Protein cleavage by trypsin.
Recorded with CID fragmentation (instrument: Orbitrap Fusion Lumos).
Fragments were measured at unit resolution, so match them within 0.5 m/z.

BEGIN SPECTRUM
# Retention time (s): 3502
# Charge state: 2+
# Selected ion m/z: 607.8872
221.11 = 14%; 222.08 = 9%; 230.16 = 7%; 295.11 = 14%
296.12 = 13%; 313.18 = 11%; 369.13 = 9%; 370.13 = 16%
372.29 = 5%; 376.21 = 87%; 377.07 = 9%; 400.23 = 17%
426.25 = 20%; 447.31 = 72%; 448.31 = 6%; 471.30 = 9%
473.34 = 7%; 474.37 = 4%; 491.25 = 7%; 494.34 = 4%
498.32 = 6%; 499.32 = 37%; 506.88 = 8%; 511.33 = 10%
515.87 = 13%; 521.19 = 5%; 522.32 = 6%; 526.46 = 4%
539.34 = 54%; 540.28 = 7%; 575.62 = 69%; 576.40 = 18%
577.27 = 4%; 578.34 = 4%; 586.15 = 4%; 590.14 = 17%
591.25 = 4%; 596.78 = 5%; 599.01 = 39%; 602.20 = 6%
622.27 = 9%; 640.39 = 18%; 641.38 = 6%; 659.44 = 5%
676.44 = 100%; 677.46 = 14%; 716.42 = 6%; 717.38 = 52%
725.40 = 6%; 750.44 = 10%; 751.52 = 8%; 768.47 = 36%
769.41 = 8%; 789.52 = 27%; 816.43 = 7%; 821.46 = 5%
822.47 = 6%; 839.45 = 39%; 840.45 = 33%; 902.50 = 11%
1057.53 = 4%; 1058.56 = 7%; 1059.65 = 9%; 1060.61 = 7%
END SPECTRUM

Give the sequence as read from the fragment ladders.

Precursor m/z 607.8872 at 2+ works out to 1213.760 Da neutral mass.

The y ions, taken from the C-terminus, build up from water plus a proton (19.018):
y1 376.21: +357.19 = K(+229.16)
y2 447.31: +71.10 = A
y4 676.44: +229.13 = perhaps D + N, or Q + T (order unknown)
y5 789.52: +113.08 = L/I
y6 902.50: +112.98 = L/I
Going from the last y ion to the whole peptide (MH+): 312.27 = tentatively R + R

b ions in order from the N-terminus, measured from a proton (1.007):
b? 313.18: +312.17 = tentatively R + R
b? 426.25: +113.07 = L/I
b? 539.34: +113.09 = L/I
b? 640.39: +101.05 = T
b? 768.47: +128.08 = Q
b? 839.45: +70.98 = A
Remainder from the last b ion to MH+ minus water: 357.31 = K(+229.16)

So far the sequence reads <312.17>LLTQAK(+229.16), with masses in place of the unread parts. Any L could be I.

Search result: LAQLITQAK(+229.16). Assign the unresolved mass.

312.17 = LAQ (calculated 312.180)
Whole peptide: calculated 1213.760 Da, measured 1213.760.

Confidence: 0.99
Ion assignments:
295.11,b3-H2O
313.18,b3
376.21,y1
377.07,y1 isotope
426.25,b4
447.31,y2
448.31,y2 isotope
506.88,y7-H2O++
511.33,a5
515.87,y7++
522.32,b5-NH3
539.34,b5
540.28,b5 isotope
599.01,parent-H2O++
640.39,b6
641.38,b6 isotope
659.44,y4-NH3
676.44,y4
677.46,y4 isotope
750.44,b7-H2O
768.47,b7
769.41,b7 isotope
789.52,y5
821.46,b8-H2O
822.47,b8-NH3
839.45,b8
902.50,y6